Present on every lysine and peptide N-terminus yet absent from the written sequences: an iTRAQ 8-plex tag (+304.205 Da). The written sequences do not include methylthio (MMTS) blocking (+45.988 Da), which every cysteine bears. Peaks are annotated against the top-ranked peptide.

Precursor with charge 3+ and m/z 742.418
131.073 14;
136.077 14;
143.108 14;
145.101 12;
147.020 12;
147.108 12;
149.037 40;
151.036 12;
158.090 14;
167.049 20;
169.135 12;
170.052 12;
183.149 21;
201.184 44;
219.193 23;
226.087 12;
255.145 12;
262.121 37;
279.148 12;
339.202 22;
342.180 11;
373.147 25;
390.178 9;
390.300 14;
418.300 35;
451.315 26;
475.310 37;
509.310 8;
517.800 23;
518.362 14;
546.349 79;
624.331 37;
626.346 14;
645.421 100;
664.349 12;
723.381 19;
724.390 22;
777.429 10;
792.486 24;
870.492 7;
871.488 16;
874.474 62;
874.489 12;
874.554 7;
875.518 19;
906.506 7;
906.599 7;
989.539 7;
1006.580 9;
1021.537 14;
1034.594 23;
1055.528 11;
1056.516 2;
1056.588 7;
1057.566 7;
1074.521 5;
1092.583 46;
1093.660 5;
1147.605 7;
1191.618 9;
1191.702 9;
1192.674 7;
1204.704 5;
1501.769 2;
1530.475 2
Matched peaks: 664.349: y5 | 777.429: y6 +L | 874.474: y7 +P | 1021.537: y8 +F | 1092.583: y9 +A | 418.300: b1 +L | 475.310: b2 +G | 546.349: b3 +A | 645.421: b4 +V | 792.486: b5 +F | 1034.594: b7 +NQ | 1204.704: b9 +VA | 158.090: y1-NH3 | 255.145: y2-NH3 | 390.300: a1 | 518.362: a3 | 339.202: int PLQ | 390.178: int FNQ | 136.077: imm Y
Best candidate: LGAVFNQVAFPLQYTPR, 0.99
PTMs: only the fixed ones; Calculated monoisotopic mass: 2224.2311 Da; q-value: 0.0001; Residues the ladder does not order: N6-Q7, Q13-R17

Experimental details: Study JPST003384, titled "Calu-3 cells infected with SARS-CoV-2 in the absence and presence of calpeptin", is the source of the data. Sample source (organism): Homo sapiens. Recorded for this sample: strain: Calu-3; material: cells. Protein digestion was performed with trypsin. Tandem mass spectra were obtained on TripleTOF 5600.